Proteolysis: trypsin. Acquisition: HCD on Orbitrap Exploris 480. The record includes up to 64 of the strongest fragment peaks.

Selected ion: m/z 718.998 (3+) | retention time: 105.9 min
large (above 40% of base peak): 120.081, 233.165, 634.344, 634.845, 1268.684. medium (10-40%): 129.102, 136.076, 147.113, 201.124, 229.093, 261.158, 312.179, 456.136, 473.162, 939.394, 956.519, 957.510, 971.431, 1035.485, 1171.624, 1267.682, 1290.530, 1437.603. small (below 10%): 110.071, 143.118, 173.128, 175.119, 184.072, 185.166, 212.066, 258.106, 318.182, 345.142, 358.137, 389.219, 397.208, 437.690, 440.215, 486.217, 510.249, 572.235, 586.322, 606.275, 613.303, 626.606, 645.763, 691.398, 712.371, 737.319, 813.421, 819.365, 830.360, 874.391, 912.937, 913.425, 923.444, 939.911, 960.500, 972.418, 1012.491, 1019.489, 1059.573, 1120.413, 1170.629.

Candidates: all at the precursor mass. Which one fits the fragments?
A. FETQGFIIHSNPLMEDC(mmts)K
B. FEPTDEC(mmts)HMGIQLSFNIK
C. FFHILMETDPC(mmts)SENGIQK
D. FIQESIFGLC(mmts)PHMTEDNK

Answer: D (FIQESIFGLC(mmts)PHMTEDNK).

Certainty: confident
Explained peaks:
immonium F 120.08
a2 233.17
y8 971.43
b2 261.16
b16-NH3²⁺ 939.39
y1-H2O 129.10
y11 1290.53
y12 1437.60
y1 147.11
immonium H 110.07
y9 1120.41
y11²⁺ 645.76
y6 737.32
y8²⁺ 486.22
y5 606.28
b3 389.22
y7²⁺ 437.69
int(QES) 345.14
int(IFG) 318.18
y14²⁺ 819.37
Further peaks fit a co-eluting peptide: NNEDVSIIPPLFTVSVDHR/3 at m/z 718.04, with y1 175.12, b2 229.09, y2 312.18, b3 358.14, b4 473.16, b5 572.24, y5 613.30, y6 712.37, y7 813.42, y10 1170.63, y11 1267.68